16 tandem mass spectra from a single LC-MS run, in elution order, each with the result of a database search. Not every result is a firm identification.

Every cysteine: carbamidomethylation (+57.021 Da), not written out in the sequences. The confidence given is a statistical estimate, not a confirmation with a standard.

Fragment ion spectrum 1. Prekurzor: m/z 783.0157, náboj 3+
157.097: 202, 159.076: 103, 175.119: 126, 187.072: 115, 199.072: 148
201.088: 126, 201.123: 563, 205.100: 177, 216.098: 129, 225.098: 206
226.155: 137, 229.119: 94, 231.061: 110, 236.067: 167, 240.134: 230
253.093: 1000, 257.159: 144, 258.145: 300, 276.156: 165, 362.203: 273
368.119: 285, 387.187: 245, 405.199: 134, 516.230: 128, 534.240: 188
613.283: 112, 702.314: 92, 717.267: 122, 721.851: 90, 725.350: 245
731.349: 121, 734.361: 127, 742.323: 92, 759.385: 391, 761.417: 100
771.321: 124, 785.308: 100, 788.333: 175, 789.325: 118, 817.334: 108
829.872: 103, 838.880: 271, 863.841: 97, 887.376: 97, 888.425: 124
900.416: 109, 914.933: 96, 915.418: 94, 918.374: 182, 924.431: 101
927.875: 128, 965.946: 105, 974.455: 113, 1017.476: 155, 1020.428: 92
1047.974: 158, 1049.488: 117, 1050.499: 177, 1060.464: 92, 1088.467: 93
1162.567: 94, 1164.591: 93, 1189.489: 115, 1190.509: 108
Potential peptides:
#1 DHDTTTNTCHLCQASQLSQK selected as M+2 (0.90)
Fragment matches: 225.098 = a2, 253.093 = b2, 257.159 = y2-H2O, 258.145 = y2-NH3, 362.203 = y3, 368.119 = b3, 761.417 = y7, 785.308 = b7, 888.425 = y15^2, 1049.488 = y9, 1050.499 = y9 isotope, 1162.567 = y10

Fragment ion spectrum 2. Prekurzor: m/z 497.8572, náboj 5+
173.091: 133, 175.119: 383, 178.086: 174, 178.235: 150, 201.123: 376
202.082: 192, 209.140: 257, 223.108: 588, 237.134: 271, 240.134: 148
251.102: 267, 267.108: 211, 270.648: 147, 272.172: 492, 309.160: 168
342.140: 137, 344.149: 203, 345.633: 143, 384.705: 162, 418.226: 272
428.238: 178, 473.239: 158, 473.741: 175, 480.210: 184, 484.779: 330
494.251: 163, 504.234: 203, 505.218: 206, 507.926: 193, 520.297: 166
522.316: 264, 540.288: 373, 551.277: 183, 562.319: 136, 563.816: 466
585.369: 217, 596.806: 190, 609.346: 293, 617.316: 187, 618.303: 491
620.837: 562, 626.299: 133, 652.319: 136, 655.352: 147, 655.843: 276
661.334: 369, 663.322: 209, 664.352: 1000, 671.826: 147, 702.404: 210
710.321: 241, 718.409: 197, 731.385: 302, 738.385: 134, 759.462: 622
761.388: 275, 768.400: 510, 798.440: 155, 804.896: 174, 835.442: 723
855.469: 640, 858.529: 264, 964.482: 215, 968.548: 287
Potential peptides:
#1 QQQHLLQSPVSHHEPESPHLR selected as M+1 (0.98)
Fragment matches: 175.119 = y1, 309.160 = b5-H2O^2, 418.226 = y7^2, 473.741 = b8-NH3^2, 494.251 = precursor-NH3^5, 504.234 = b4-H2O, 505.218 = b4-NH3, 507.926 = y13^3, 522.316 = y4, 551.277 = y9^2, 609.346 = y5, 617.316 = y16^3, 618.303 = b5-NH3, 661.334 = PESPHL internal, 663.322 = y11^2, 731.385 = b6-NH3, 738.385 = y6, 761.388 = y13^2, 804.896 = y14^2, 835.442 = y7, 964.482 = y8

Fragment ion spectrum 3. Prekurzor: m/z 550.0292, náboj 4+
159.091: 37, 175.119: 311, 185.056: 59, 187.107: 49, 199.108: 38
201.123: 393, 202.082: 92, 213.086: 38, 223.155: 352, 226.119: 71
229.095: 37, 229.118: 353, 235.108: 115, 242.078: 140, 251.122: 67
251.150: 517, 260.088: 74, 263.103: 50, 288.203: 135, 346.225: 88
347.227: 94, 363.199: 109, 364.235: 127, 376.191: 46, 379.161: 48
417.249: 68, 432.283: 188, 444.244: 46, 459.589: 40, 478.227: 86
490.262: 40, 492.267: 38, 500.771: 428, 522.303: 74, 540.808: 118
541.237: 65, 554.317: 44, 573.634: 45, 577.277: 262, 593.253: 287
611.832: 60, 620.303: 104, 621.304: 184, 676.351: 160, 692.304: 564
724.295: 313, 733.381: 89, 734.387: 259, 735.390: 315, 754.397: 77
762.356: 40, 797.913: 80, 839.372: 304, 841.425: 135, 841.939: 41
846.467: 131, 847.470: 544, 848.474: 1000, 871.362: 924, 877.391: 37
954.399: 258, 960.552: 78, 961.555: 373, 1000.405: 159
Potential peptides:
#1 SNVDVSSGVEDEDPKRPLPR selected as M+1 (0.90)
Fragment matches: 175.119 = y1, 185.056 = b2-NH3, 202.082 = b2, 432.283 = y7^2, 554.317 = y9^2, 611.832 = y10^2, 676.351 = y11^2, 754.397 = y13^2, 797.913 = y14^2, 841.425 = y15^2, 961.555 = y8-NH3

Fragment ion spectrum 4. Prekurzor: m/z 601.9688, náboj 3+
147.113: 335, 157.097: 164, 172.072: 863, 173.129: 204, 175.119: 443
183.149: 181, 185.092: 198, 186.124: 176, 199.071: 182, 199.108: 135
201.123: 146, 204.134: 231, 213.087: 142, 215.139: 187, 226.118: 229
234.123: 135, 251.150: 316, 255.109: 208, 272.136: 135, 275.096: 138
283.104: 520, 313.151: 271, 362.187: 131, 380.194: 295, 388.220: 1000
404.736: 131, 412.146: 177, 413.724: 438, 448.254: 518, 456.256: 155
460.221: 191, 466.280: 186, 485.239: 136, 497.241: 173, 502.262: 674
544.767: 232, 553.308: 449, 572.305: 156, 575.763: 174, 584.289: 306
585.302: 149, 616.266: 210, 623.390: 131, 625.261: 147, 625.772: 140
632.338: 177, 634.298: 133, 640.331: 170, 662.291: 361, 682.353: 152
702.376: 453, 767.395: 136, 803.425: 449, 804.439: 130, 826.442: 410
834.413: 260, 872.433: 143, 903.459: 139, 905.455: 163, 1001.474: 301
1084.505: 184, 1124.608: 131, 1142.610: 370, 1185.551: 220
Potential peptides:
#1 D[Dehydrated]GQELHPLETTVNPSGK (0.80)
#2 DGQE[Dehydrated]LHPLETTVNPSGK (0.05)
#3 something unlisted (0.15)
Fragment matches under the best match: 147.113 = y1, 186.124 = y2-H2O, 204.134 = y2, 255.109 = a3, 283.104 = b3, 380.194 = ELH internal, 388.220 = y4, 412.146 = b4, 485.239 = y5-NH3, 502.262 = y5, 634.298 = a6, 640.331 = y12^2, 662.291 = b6, 702.376 = y7, 803.425 = y8, 872.433 = b8, 1001.474 = b9, 1084.505 = b10-H2O, 1124.608 = y11-H2O, 1142.610 = y11, 1185.551 = b11-H2O

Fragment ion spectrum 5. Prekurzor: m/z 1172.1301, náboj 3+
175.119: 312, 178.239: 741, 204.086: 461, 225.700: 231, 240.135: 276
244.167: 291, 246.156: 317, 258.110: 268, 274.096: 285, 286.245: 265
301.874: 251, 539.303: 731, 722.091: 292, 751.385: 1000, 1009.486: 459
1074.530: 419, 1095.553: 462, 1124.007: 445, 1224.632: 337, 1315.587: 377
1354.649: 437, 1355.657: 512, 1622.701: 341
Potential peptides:
#1 SNT[Phospho]PMGDKDDDDDDDADEKMQSSGIPDGGHIR selected as M+1 (0.45)
#2 S[Phospho]NTPMGDKDDDDDDDADEKMQSSGIPDGGHIR selected as M+1 (0.15)
#3 something unlisted (0.40)
Fragment matches under the best match: 175.119 = y1, 539.303 = y5, 751.385 = y7, 1095.553 = y11, 1354.649 = y13, 1355.657 = y13 isotope

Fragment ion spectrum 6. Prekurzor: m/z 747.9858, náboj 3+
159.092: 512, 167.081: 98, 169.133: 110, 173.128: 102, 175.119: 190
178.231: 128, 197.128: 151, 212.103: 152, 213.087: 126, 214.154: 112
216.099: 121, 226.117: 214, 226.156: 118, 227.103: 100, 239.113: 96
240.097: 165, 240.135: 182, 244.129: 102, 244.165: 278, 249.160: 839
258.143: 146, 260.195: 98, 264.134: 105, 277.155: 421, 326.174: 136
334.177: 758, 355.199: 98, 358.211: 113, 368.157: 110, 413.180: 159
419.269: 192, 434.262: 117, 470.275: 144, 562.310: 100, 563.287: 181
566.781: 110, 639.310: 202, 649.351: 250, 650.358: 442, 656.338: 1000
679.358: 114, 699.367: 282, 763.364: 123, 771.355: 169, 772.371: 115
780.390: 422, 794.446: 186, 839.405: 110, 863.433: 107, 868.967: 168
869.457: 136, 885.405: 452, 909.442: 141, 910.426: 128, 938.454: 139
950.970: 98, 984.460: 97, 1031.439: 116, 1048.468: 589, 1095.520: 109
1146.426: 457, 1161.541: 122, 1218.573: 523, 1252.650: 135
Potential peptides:
#1 DDNGSRDPSSDWEMSQSSIK selected as M+1 (0.90)
Fragment matches: 159.092 = W immonium, 260.195 = y2, 434.262 = y4, 562.310 = y5, 649.351 = y6, 650.358 = y6 isotope, 763.364 = y7-NH3, 780.390 = y7, 909.442 = y8, 1095.520 = y9, 1146.426 = b11

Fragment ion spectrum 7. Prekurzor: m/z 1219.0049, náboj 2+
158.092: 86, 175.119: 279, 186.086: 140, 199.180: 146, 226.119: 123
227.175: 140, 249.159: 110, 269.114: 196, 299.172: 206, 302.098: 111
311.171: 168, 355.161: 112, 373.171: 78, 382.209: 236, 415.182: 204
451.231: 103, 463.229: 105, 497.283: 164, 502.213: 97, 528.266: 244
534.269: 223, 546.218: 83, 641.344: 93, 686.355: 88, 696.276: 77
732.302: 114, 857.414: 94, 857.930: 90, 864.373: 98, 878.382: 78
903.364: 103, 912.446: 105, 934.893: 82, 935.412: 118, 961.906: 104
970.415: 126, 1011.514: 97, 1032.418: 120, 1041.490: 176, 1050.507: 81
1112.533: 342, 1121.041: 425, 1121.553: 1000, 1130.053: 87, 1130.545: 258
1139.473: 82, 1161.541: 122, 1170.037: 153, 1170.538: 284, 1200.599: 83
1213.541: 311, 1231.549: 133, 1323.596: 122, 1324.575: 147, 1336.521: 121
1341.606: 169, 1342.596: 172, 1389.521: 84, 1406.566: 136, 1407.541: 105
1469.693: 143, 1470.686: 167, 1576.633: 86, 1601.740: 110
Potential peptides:
#1 DKEETEGNESSEATS[Phospho]PVNAIYS (0.80)
#2 DKEETEGNESSEAT[Phospho]SPVNAIYS (0.05)
#3 something unlisted (0.15)
Fragment matches under the best match: 226.119 = b2-H2O, 269.114 = y2, 355.161 = b3-H2O, 373.171 = b3, 502.213 = b4, 732.302 = b6, 903.364 = b8, 1032.418 = b9, 1389.521 = b13-NH3, 1406.566 = b13, 1576.633 = b15-H3PO4

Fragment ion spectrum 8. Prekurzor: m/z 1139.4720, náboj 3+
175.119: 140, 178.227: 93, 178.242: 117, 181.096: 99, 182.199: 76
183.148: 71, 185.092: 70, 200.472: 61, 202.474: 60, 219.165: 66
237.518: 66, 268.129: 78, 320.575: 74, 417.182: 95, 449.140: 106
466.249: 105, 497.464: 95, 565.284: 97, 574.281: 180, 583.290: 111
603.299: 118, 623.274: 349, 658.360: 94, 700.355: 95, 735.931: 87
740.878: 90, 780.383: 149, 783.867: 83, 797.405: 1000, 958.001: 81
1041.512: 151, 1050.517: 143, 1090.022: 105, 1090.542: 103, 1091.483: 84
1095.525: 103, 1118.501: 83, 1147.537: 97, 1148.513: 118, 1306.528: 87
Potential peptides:
#1 MDNEDKQETQSPTMSPLAS[Phospho]PPSS[Phospho]PPHYQR selected as M+1 (0.40)
#2 MDNEDKQETQSPTMS[Phospho]PLASPPSS[Phospho]PPHYQR selected as M+1 (0.30)
#3 MDNEDKQETQSPT[Phospho]MSPLASPPSS[Phospho]PPHYQR selected as M+1 (0.05)
#4 MDNEDKQETQS[Phospho]PTMSPLASPPSS[Phospho]PPHYQR selected as M+1 (0.05)
#5 something unlisted (0.20)
Fragment matches under the best match: 175.119 = y1, 185.092 = SP internal, 417.182 = SPTM internal, 449.140 = S[Phospho]PPS internal, 574.281 = y10-H3PO4^2, 603.299 = y4, 623.274 = y10^2, 700.355 = y5, 780.383 = y6-NH3, 797.405 = y6, 1050.517 = y9-H3PO4, 1306.528 = b11

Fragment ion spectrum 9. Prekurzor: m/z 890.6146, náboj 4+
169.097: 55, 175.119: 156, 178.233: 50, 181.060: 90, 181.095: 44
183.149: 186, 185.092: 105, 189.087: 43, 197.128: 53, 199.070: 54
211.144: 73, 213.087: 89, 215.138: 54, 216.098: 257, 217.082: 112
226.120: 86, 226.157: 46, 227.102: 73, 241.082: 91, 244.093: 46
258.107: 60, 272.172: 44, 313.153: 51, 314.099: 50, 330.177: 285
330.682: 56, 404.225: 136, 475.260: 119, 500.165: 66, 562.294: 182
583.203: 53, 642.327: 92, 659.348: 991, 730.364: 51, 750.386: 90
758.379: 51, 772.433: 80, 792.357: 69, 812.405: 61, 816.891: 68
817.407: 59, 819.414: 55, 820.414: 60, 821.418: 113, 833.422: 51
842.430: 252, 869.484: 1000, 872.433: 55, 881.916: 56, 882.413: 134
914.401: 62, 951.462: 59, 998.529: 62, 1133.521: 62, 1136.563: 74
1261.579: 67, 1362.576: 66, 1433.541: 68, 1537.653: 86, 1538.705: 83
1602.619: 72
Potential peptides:
#1 SQSELDDQHDYDSVASDEDT[Phospho]DQEPLPSAGATR selected as M+1 (0.30)
#2 SQSELDDQHDYDS[Phospho]VASDEDTDQEPLPSAGATR selected as M+1 (0.25)
#3 SQSELDDQHDYDSVAS[Phospho]DEDTDQEPLPSAGATR selected as M+1 (0.25)
#4 SQS[Phospho]ELDDQHDYDSVASDEDTDQEPLPSAGATR selected as M+1 (0.10)
#5 something unlisted (0.10)
Fragment matches under the best match: 175.119 = y1, 183.149 = PL-CO internal, 185.092 = PS internal, 189.087 = SE-CO internal, 199.070 = b2-NH3, 211.144 = PL internal, 216.098 = b2, 217.082 = SE internal, 227.102 = EP internal, 244.093 = DQ internal, 258.107 = QE internal, 313.153 = PSAG internal, 330.177 = y7^2, 404.225 = y4, 475.260 = y5, 562.294 = y6, 642.327 = y7-NH3, 659.348 = y7, 772.433 = y8, 869.484 = y9, 998.529 = y10, 1433.541 = b12, 1537.653 = y14, 1602.619 = b14-NH3

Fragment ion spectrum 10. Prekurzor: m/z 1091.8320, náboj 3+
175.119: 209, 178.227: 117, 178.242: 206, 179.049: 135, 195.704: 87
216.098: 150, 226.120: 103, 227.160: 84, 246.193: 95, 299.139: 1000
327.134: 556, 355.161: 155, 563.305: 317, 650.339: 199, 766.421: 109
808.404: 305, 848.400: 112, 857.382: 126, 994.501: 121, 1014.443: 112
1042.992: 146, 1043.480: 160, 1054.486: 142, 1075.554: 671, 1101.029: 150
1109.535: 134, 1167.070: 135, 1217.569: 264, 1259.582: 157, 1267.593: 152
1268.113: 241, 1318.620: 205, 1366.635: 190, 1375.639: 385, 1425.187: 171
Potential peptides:
#1 YYVNTTTN[Deamidated]ETT[Phospho]WERPSSSPGISASPGPHR (0.70)
#2 YYVNTTTNETTWERPSSS[Phospho]PGISASPGPHR selected as M+1 (0.15)
#3 something unlisted (0.15)
Fragment matches under the best match: 175.119 = y1, 216.098 = NT internal, 299.139 = a2, 327.134 = b2, 563.305 = y5, 650.339 = y6, 808.404 = y8, 1043.480 = y19^2, 1109.535 = y21-H3PO4^2, 1217.569 = y23-H3PO4^2, 1318.620 = y25-H3PO4^2, 1375.639 = y26-H3PO4^2, 1425.187 = y27-H3PO4^2

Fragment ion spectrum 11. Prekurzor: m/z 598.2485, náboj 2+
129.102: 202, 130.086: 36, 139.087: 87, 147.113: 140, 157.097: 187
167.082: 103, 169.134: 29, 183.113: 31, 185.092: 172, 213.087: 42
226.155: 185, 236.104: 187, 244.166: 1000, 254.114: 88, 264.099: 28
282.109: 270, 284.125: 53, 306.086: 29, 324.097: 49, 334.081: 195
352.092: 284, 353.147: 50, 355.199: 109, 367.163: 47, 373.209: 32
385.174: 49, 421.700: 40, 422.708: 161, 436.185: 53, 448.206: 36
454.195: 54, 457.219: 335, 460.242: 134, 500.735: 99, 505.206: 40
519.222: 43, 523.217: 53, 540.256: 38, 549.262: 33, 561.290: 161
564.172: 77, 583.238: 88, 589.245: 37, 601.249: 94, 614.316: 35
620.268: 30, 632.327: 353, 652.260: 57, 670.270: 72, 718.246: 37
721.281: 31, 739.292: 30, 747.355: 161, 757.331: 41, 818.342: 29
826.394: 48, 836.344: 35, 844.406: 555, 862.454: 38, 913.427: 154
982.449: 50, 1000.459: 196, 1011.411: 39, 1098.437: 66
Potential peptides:
#1 PSS[Phospho]PDATSEPK (0.99)
Fragment matches: 129.102 = y1-H2O, 130.086 = y1-NH3, 147.113 = y1, 157.097 = a2, 167.082 = b2-H2O, 185.092 = b2, 213.087 = PD internal, 226.155 = y2-H2O, 244.166 = y2, 254.114 = b3-H3PO4, 284.125 = PDA internal, 324.097 = a3, 334.081 = b3-H2O, 352.092 = b3, 355.199 = y3-H2O, 373.209 = y3, 385.174 = PDAT internal, 422.708 = y8^2, 457.219 = y9-H3PO4^2, 460.242 = y4, 500.735 = y10-H3PO4^2, 549.262 = precursor-H3PO4^2, 561.290 = y5, 564.172 = b5, 589.245 = precursor-H2O^2, 601.249 = PDATSE internal, 614.316 = y6-H2O, 632.327 = y6, 718.246 = b7-H2O, 747.355 = y7, 826.394 = y8-H2O, 844.406 = y8, 913.427 = y9-H3PO4, 1000.459 = y10-H3PO4, 1011.411 = y9, 1098.437 = y10

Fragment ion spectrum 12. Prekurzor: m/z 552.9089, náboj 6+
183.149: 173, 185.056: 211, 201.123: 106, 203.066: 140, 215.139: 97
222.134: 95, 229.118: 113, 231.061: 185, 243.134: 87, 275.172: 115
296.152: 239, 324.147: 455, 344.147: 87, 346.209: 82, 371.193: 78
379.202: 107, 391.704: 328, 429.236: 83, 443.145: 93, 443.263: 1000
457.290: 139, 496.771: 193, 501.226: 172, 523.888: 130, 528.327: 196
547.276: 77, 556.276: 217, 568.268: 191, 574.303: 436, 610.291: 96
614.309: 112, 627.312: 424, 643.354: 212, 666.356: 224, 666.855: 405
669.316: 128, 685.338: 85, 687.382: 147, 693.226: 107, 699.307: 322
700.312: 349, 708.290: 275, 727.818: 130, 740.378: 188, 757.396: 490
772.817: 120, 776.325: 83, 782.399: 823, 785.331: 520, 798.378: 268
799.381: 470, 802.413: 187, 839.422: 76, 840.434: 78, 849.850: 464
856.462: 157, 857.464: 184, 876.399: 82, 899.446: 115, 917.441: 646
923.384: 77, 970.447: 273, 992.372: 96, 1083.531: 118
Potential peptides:
#1 GPPQQHGHHSEFDDEFEDDDPLPAIGHCK selected as M+1 (0.90)
Fragment matches: 229.118 = y6^3, 391.704 = y7^2, 443.145 = DDDP internal, 496.771 = y9^2, 501.226 = y4, 523.888 = b14^3, 614.309 = y5, 669.316 = y12^2, 727.818 = b13^2, 776.325 = b14-H2O^2, 782.399 = y7, 785.331 = b14^2, 849.850 = b15^2, 923.384 = b16^2

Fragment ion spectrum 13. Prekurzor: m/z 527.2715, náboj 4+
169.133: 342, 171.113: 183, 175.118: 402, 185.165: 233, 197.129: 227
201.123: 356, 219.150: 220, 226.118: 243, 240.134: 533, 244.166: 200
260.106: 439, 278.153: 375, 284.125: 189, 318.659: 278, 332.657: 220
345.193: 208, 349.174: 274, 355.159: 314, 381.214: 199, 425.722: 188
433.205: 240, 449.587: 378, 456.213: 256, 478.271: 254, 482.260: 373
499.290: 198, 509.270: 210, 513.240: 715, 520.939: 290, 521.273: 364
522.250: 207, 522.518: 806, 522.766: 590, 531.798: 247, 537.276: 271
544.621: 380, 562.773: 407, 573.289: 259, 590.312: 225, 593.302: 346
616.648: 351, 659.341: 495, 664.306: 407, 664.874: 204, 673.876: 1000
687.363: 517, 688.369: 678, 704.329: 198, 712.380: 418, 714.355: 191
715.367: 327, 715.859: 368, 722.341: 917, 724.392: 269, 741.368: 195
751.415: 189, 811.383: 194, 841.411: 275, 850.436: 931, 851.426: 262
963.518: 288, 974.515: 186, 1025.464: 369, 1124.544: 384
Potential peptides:
#1 EKTDAHFVDVIKEDSLMK selected as M+1 (0.99)
Fragment matches: 201.123 = SL internal, 240.134 = b2-H2O, 278.153 = y2, 332.657 = b6-H2O^2, 425.722 = y7^2, 456.213 = b4-H2O, 478.271 = y4, 482.260 = y8^2, 513.240 = b9-H2O^2, 520.939 = y13^3, 521.273 = y13^3 isotope, 522.250 = b9^2, 522.518 = precursor-H2O^4, 522.766 = precursor-NH3^4, 531.798 = y9^2, 544.621 = y14^3, 562.773 = b10-H2O^2, 593.302 = y5, 616.648 = y16^3, 659.341 = y17^3, 664.306 = b6-H2O, 704.329 = y6-H2O, 712.380 = y12^2, 722.341 = y6, 811.383 = b7-H2O, 850.436 = y7, 963.518 = y8, 1025.464 = b9-H2O, 1124.544 = b10-H2O

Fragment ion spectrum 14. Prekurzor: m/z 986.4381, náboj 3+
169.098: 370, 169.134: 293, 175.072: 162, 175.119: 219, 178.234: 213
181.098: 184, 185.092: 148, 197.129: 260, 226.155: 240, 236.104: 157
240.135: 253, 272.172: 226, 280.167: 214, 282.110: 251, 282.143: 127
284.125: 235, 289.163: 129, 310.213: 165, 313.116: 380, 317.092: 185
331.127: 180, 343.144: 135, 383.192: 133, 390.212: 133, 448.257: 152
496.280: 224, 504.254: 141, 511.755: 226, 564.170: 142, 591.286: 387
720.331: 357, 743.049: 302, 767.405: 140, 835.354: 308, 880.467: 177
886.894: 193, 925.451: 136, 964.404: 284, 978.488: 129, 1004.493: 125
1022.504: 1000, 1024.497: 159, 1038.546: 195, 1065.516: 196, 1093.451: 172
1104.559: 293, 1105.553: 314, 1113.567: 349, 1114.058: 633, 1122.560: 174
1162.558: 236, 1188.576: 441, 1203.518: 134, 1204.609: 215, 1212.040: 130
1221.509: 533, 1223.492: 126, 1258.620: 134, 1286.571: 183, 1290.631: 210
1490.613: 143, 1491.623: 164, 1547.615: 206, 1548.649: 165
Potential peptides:
#1 SSCSLPPSLTTSTLAS[Phospho]PS[Phospho]PPSSGHSTPR selected as M+1 (0.65)
#2 SSCS[Phospho]LPPSLTTSTLASPS[Phospho]PPSSGHSTPR selected as M+1 (0.05)
#3 something unlisted (0.30)
Fragment matches under the best match: 175.072 = b2, 175.119 = y1, 272.172 = y2, 282.143 = PPS internal, 317.092 = b3-H2O, 496.280 = PPSLT internal, 511.755 = y10^2, 925.451 = y9, 1004.493 = y10-H2O, 1022.504 = y10, 1162.558 = y23-H3PO4^2, 1188.576 = y12-H3PO4

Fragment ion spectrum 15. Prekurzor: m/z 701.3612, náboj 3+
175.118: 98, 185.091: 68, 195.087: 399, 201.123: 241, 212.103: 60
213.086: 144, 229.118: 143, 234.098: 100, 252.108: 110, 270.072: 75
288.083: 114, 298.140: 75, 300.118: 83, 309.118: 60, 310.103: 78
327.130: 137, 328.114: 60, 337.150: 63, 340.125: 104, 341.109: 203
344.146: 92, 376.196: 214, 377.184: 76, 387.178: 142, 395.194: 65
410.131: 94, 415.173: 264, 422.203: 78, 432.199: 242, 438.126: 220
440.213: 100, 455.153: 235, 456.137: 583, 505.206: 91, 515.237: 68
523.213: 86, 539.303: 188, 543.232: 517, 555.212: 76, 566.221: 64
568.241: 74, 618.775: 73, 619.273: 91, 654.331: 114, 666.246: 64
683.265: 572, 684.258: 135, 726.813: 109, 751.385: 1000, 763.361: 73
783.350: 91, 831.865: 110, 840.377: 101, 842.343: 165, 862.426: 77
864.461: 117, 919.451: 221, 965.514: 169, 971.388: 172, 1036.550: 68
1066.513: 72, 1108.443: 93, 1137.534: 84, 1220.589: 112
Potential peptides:
#1 DIDKQYVGFATLPN[Deamidated]QVHR (0.98)
Fragment matches: 175.118 = y1, 201.123 = a2, 229.118 = b2, 344.146 = b3, 376.196 = y6^2, 377.184 = GFAT internal, 440.213 = PN[Deamidated]QV internal, 539.303 = y4, 654.331 = y5, 751.385 = y6, 763.361 = b6, 862.426 = b7, 864.461 = y7, 919.451 = b8, 965.514 = y8, 1036.550 = y9, 1066.513 = b9, 1220.589 = b11-H2O

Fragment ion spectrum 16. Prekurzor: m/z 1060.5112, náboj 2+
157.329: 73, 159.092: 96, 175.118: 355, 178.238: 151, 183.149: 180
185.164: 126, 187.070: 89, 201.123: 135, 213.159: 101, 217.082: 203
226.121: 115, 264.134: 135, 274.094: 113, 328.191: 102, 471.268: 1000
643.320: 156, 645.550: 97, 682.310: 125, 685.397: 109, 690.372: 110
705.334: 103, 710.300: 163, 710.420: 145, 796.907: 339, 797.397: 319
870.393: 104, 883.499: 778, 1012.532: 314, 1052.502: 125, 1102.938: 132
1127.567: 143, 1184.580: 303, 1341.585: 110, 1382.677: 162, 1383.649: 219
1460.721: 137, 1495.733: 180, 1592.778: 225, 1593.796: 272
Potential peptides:
#1 VLDTPLS[Phospho]EGDEPTTLPAQR selected as M+1 (0.95)
Fragment matches: 175.118 = y1, 185.164 = a2, 187.070 = EG internal, 213.159 = b2, 217.082 = DT internal, 328.191 = b3, 471.268 = y4, 685.397 = y6, 796.907 = y15-H3PO4^2, 883.499 = y8, 1012.532 = y9, 1127.567 = y10, 1184.580 = y11, 1495.733 = y14-H3PO4, 1592.778 = y15-H3PO4

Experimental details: Taxon: Mus musculus. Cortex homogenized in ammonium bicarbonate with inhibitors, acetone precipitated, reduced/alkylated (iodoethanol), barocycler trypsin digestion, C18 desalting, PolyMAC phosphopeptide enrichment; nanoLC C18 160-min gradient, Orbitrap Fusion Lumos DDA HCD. Sample details: strain: C57; material: sensorimotor cortex homogenate; treatment: alpha-synuclein preformed fibrils; time: 3 months post-injection; extract: phosphopeptide enrichment (PolyMAC). Digestion protease: trypsin. For these measurements the instrument was Orbitrap Fusion Lumos and fragmentation was done by HCD.